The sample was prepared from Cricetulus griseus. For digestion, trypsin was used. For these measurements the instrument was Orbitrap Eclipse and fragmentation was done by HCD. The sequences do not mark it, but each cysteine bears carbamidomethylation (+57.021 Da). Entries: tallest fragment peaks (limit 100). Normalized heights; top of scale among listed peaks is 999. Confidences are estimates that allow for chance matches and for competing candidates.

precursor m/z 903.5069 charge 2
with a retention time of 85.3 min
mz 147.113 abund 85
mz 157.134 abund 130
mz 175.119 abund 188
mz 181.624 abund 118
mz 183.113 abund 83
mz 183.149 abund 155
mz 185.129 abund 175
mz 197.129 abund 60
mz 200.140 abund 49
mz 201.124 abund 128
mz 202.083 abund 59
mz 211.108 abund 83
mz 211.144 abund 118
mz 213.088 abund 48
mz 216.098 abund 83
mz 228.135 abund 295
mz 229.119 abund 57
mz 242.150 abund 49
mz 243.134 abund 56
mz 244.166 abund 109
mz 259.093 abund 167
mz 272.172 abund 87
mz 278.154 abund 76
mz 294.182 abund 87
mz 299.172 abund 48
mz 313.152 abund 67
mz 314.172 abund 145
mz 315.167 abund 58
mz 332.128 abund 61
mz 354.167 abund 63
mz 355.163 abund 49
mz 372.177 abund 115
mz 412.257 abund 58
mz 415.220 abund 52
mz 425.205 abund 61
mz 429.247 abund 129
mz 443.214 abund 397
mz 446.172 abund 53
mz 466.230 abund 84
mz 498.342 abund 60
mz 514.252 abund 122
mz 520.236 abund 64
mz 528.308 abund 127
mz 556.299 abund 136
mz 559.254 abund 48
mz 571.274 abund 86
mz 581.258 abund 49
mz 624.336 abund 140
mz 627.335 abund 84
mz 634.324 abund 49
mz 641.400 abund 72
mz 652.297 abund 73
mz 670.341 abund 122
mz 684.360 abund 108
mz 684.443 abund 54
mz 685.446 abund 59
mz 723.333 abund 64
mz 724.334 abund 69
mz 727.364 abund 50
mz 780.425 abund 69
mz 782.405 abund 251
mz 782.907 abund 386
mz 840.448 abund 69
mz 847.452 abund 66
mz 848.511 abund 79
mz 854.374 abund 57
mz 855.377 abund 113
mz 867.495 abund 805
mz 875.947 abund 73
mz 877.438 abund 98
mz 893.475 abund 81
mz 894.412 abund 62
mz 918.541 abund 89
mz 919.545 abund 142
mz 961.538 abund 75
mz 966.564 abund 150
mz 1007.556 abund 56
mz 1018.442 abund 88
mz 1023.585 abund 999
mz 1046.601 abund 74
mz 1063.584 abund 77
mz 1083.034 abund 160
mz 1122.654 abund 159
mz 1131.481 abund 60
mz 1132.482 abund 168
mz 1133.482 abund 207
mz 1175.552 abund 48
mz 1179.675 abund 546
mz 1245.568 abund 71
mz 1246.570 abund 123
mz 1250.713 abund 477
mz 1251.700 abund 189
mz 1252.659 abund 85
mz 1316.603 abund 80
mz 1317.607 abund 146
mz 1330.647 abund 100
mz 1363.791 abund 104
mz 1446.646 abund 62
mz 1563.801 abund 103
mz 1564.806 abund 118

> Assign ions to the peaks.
[(1023.585, "y10"), (867.495, "y8"), (1179.675, "y12"), (1250.713, "y13"), (443.214, "b4"), (185.129, "b2"), (259.093, "internal EE"), (1122.654, "y11"), (966.564, "y9"), (314.172, "b3"), (624.336, "internal PELVNA"), (556.299, "b5"), (157.134, "a2"), (429.247, "y4"), (372.177, "internal IEE"), (244.166, "y2"), (684.360, "b7"), (1363.791, "y14"), (147.113, "y1"), (627.335, "b6"), (641.400, "y6"), (840.448, "b9"), (354.167, "internal IEE-H2O"), (425.205, "b4-H2O"), (197.129, "internal VP"), (243.134, "internal IE"), (415.220, "a4"), (242.150, "internal IAG")]

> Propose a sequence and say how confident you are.
AIEEIAGVGVPELVNAPK, very high
Likely interfering peptide: LNMEAINYMAADGDFK (2+), giving b2 228.135, y2 294.182, y4 466.230, b5 559.254, y5 581.258, y6 652.297, y7 723.333, y8 854.374, y10 1131.481